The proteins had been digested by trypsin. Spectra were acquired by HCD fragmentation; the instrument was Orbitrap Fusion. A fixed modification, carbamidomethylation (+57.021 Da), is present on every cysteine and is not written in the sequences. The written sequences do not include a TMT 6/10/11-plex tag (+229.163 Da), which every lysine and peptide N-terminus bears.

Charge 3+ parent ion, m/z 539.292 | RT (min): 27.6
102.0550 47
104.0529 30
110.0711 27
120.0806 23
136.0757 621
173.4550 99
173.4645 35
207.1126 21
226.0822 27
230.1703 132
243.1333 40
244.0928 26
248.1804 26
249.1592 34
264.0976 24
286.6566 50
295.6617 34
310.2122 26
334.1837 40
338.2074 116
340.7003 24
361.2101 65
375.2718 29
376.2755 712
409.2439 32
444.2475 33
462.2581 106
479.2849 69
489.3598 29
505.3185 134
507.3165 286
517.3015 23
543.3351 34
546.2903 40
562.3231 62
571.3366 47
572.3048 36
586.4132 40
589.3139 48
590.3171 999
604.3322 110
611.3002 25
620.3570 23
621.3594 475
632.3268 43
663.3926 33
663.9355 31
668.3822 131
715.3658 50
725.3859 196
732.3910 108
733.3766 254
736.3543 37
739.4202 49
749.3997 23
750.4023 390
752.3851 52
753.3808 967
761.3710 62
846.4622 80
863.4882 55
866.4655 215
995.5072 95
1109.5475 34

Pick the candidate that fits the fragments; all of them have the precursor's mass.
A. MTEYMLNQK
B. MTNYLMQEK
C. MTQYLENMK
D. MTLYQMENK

C: MTQYLENMK. For the b and y ions, the match counts are 3 for A, 4 for B, 12 for C and 5 for D.

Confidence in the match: 99%
Explained peaks: y(1) = 376.2755, y(2) = 507.3165, y(3) = 621.3594, y(4) = 750.4023, y(5) = 863.4882, b(1) = 361.2101, b(2) = 462.2581, b(3) = 590.3171, b(4) = 753.3808, b(5) = 866.4655, b(6) = 995.5072, b(7) = 1109.5475, y(3)-NH3 = 604.3322, y(4)-H2O = 732.3910, y(4)-NH3 = 733.3766, y(5)-NH3 = 846.4622, b(2)-H2O = 444.2475, b(3)-H2O = 572.3048, b(4)-NH3 = 736.3543, a(3) = 562.3231, a(4) = 725.3859, EN-H2O internal = 226.0822, LE internal = 243.1333, EN internal = 244.0928, E immonium = 102.0550, M immonium = 104.0529, Y immonium = 136.0757, intact tag = 230.1703